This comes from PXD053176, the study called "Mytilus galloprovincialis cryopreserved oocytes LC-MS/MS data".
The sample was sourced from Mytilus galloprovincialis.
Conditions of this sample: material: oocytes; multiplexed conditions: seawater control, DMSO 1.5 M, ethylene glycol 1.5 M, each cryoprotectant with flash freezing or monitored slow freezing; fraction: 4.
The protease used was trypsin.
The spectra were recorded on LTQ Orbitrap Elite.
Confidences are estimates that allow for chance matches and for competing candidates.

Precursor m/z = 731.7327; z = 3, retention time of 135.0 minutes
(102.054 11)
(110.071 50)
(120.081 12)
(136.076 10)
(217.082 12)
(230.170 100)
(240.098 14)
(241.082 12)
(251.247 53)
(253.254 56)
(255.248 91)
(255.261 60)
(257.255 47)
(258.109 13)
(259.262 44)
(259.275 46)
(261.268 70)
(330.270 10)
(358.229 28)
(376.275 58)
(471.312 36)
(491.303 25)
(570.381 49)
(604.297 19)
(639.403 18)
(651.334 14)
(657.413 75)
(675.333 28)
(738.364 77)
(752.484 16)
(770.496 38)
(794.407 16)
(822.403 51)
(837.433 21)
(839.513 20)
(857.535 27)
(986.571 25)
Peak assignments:
  376.275 y1 +K[+229.1629]
  491.303 y2 +D
  651.334 y3 +C[+57.0215]
  738.364 y4 +S
  837.433 y5 +V
  358.229 b1 +[+229.1629]-Q
  471.312 b2 +L
  570.381 b3 +V
  657.413 b4 +S
  770.496 b5 +L
  857.535 b6 +S
  986.571 b7 +E
  639.403 b4-18
  752.484 b5-18
  839.513 b6-18
  102.054 immonium E
  230.170 tag ion
Best hit: [+229.1629]-QLVSLSEQELVSC[+57.0215]DK[+229.1629]
Confidence in the match: secure
Alternatives: none close
Mods: a TMT 6/10/11-plex tag on the N-terminus, carbamidomethylation on C13 and a TMT 6/10/11-plex tag on K15
Calculated mass: 2192.1764 Da
Bonds covered: 12 of 14
Protein: Cathepsin F (MGAL_10B019007, A0A8B6GN74)
Residues: 460-474
Organism: Mytilus galloprovincialis